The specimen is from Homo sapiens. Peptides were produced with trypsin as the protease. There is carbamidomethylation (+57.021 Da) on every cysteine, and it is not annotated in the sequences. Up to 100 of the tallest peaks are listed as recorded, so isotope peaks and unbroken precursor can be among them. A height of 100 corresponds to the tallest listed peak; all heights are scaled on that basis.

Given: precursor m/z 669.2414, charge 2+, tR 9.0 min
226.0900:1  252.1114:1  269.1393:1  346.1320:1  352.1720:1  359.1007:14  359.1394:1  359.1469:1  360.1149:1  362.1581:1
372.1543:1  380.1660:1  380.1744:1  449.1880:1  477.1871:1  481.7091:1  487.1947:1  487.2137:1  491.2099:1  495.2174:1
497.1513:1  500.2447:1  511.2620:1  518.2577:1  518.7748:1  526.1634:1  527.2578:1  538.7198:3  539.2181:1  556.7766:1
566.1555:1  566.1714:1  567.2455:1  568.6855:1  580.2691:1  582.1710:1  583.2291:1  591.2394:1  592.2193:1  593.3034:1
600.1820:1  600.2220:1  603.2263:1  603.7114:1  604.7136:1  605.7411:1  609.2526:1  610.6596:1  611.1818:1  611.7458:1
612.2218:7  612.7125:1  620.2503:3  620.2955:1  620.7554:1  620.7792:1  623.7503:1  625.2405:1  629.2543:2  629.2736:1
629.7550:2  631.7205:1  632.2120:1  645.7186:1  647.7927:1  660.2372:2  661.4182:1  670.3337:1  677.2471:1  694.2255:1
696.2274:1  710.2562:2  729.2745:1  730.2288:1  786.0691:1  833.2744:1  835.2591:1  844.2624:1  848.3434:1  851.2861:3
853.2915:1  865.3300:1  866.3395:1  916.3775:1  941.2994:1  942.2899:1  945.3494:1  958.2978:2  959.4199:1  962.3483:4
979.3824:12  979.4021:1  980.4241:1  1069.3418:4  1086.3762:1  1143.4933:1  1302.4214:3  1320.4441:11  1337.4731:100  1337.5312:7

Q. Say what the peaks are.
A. {"359.1007": "y2+", "487.1947": "y3+", "730.2288": "y4+", "844.2624": "y5+", "958.2978": "y6+", "1086.3762": "y7+", "612.2218": "y8++", "252.1114": "b3+", "380.1744": "b4+", "851.2861": "b7+", "979.3824": "b8+", "538.7198": "b9++", "941.2994": "y6-NH3+", "1069.3418": "y7-NH3+", "603.7114": "y8-NH3++", "632.2120": "y9-NH3++", "362.1581": "b4-H2O+", "477.1871": "b5-NH3+", "591.2394": "b6-NH3+", "833.2744": "b7-H2O+", "962.3483": "b8-NH3+", "352.1720": "a4+", "620.2503": "parent-H3PO4++", "660.2372": "parent-H2O++", "1337.4731": "parent+", "380.1660": "internal HQN", "583.2291": "internal NY(+79.97)KP", "600.1820": "internal QNNY(+79.97)", "600.2220": "internal NNY(+79.97)K", "539.2181": "b9++ iso1", "620.7554": "parent-H3PO4++ iso1"}

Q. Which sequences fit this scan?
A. GGHQNNY(+79.97)KPY(+79.97)
Est. probability: 99%

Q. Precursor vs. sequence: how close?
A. That is an error of +3.3 ppm, since the calculated m/z is 669.2392.